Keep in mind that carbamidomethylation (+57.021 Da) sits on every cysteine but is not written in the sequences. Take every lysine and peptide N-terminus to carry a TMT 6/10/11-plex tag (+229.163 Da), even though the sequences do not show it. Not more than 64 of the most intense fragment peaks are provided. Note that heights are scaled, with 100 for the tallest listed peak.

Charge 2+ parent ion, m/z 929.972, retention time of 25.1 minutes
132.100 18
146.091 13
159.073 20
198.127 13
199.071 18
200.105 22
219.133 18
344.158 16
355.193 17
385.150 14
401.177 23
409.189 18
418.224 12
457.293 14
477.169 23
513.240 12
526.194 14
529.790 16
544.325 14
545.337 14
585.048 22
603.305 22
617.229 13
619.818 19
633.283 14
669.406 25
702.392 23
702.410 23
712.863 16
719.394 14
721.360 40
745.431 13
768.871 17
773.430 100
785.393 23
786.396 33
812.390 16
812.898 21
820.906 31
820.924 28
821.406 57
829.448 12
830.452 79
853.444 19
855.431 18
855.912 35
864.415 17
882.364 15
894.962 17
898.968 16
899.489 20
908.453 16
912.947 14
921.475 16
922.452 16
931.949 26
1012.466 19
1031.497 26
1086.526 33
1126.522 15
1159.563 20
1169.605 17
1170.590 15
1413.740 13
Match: VQSSAAGPGGQSGQQASI [0.99]
Chemical formula: C73[13C]4H128N23[15N]O29 | Matched intensity: 27% | Cleavages seen: 10 of 17 | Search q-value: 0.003 | Source protein: Ras-related protein RHN1 (HaLaN_15366, A0A699Z7E8) | Neutral mass: 1857.929 Da | Peptide ends: one end was not made by the enzyme | Residues whose order the peaks leave open: V1-Q2, S4-A5, P8-Q11, G13-Q14, Q15-A16
Peak identities: [(773.43, "b6"), (830.45, "b7"), (401.18, "int(QSGQ)"), (702.39, "b5"), (603.31, "y6"), (1012.47, "y11-NH3"), (132.10, "y1"), (219.13, "y2"), (1169.61, "b11"), (457.29, "b2"), (544.33, "b3"), (745.43, "a6"), (418.22, "y4")]

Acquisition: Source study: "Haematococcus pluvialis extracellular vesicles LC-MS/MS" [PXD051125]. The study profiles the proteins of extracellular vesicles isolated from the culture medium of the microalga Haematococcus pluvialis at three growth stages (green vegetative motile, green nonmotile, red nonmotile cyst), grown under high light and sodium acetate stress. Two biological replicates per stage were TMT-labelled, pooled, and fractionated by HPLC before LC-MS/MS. Recorded for this sample: organism: Haematococcus pluvialis; material: extracellular vesicles from culture medium; treatment: high light (350 µmol/m2/s) and sodium acetate (45 mM) stress; extract: exosome protein extraction kit, tryptic peptides; method: TMT labelling, HPLC fractionation, LC-MS/MS. Cleavage enzyme: trypsin.